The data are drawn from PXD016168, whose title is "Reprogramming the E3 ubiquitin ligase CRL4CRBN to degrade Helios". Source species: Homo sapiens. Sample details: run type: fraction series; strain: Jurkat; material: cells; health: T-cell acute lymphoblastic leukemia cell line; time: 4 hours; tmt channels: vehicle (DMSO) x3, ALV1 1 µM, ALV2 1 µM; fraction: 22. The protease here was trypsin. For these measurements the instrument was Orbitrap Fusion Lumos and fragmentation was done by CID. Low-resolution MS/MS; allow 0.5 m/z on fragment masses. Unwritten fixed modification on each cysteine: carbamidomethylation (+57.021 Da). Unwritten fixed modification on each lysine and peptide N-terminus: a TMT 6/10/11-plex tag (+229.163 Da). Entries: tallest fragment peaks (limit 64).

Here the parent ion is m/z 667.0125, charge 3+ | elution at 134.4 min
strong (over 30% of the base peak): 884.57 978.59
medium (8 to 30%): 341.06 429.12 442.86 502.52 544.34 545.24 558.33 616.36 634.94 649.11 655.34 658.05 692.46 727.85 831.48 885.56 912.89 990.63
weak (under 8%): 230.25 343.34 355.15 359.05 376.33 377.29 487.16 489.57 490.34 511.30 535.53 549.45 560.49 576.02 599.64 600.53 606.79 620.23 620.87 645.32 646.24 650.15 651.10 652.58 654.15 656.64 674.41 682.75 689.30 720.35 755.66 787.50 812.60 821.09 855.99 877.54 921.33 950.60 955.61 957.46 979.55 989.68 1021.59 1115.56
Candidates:
  QEESQFHPLEWLAR [almost certain, 99%]
Mods: only the fixed ones
Precursor mass error: -0.3 ppm
Explained intensity: 55%
Bond coverage: 11 of 13
Species: Homo sapiens
Precursor neutral mass: 1998.016 Da
Fragment assignments: 442.86 [y7++]; 502.52 [y8-H2O++]; 511.30 [y8++]; 558.33 [b7++]; 616.36 [b3]; 649.11 [y10++]; 674.41 [y5]; 692.46 [y11++]; 727.85 [b10++]; 787.50 [y6]; 821.09 [b11++]; 831.48 [b5]; 877.54 [b12++]; 884.57 [y7]; 885.56 [y7 iso1]; 912.89 [b13++]; 978.59 [b6]; 979.55 [b6 iso1]; 1021.59 [y8]; 1115.56 [b7]